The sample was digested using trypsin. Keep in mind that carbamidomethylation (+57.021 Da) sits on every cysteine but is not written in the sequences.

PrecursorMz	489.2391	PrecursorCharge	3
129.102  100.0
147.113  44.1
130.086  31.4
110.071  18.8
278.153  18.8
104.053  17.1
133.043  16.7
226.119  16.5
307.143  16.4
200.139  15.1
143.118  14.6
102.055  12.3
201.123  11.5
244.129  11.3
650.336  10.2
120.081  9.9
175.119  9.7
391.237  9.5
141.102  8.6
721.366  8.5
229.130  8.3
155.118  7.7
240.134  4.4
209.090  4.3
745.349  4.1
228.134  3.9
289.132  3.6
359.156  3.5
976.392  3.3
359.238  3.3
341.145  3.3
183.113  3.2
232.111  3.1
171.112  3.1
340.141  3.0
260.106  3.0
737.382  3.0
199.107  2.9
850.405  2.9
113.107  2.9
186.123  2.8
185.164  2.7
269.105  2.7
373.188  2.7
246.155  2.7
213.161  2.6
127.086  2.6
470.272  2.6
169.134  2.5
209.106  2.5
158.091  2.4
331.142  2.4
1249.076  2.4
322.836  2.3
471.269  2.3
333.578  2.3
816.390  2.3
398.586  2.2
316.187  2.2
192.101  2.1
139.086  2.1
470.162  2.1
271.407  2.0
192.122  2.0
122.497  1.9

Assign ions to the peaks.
{"imm. E": 102.055, "imm. M": 104.053, "y1-H2O": 129.102, "y1-NH3": 130.086, "imm. C(cam)": 133.043, "y1": 147.113, "b2-H2O": 226.119, "b2": 244.129, "y2": 278.153, "ACV internal": 331.142, "b3-H2O": 341.145, "b3": 359.156, "CVL internal": 373.188, "y3": 391.237, "y5": 650.336}

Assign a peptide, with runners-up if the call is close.
- DKDKEEACVLMK - very high

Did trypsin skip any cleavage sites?
2 missed, following K2 and K4.

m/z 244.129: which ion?
m/z 244.129 is labelled b2, which refers to the first 2 residues (DK), charge 1+.

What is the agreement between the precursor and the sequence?
By calculation the m/z is 489.2390, which means an error of +0.1 ppm.

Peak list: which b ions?
b2 and b3.